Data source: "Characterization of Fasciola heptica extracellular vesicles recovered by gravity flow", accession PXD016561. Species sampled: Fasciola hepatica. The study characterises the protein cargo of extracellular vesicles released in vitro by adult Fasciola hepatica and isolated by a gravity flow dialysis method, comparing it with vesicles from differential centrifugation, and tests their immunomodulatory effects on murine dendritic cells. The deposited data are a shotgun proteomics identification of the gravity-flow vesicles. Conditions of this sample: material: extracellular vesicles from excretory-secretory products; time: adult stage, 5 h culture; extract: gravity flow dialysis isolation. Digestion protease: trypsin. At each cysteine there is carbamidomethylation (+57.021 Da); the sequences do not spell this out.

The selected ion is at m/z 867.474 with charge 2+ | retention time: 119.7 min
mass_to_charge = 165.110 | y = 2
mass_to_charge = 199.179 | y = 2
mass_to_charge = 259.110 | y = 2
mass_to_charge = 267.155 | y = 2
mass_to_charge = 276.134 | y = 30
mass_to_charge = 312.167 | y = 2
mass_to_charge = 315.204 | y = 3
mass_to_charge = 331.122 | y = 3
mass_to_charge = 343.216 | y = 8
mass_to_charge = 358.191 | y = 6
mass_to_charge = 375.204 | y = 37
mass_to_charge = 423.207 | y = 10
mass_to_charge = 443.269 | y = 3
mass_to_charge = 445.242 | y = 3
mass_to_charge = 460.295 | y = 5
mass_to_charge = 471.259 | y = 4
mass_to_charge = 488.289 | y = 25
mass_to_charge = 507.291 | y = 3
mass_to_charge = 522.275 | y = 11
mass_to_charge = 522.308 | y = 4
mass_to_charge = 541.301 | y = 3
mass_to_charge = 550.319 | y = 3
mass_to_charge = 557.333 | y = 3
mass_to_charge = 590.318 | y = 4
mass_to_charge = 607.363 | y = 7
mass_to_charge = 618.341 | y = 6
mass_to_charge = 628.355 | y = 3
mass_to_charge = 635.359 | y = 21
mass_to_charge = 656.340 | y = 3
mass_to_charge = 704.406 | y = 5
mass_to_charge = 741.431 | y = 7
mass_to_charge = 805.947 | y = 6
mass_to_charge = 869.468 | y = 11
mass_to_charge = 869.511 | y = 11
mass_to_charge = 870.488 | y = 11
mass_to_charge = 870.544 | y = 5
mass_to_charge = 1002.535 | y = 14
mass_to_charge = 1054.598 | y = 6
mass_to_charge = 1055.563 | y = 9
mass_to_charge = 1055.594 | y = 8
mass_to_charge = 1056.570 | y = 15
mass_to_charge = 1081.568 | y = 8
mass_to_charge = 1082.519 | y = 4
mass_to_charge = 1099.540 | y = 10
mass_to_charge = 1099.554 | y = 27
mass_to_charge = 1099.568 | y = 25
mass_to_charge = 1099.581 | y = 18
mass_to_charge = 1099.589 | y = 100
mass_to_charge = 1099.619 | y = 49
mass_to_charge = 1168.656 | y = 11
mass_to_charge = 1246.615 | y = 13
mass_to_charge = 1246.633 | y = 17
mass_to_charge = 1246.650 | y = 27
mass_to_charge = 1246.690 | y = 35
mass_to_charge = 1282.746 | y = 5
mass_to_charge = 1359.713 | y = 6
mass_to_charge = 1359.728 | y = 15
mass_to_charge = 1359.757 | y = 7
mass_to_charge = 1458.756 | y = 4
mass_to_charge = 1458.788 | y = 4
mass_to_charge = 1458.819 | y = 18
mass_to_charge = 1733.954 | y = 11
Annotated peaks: y5 at 557.333; y6 +F at 704.406; y9 +PSN at 1002.535; y10 +P at 1099.589; y11 +F at 1246.650; y12 +I at 1359.728; y13 +V at 1458.819; b2 +FQ at 276.134; b3 +V at 375.204; b4 +I at 488.289; b5 +F at 635.359; y10-H2O at 1081.568; y10-H2O++ at 541.301; b2-NH3 at 259.110; b4-NH3 at 471.259; b5-NH3 at 618.341; a4 at 460.295; a5 at 607.363; PPSNFL internal at 656.340
Candidate: FQVIFPPSNFLTPAR
ID confidence: 99%
PTMs: none | Calculated monoisotopic mass: 1732.9301 Da | Intensity explained: 45% | Cleavages seen: 7 of 14 | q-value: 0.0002 | Order not fixed by the main ion series: F1-Q2, P7-N9, L11-R15